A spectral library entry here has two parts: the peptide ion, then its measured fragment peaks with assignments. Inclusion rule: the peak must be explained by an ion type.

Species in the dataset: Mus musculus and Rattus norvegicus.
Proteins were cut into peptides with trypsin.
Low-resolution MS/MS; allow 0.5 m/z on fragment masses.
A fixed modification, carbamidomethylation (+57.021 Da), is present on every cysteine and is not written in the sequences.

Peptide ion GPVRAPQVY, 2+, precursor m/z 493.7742
> 182.0 7 (y1)
> 281.1 11 (y2)
> 353.7 13 (b7^2)
> 403.2 100 (b8^2)
> 410.2 8 (b4)
> 453.3 10 (a5)
> 506.2 4 (y4)
> 577.4 4 (y5)
> 706.4 23 (b7)
> 805.5 21 (b8)
Probability correct: 99%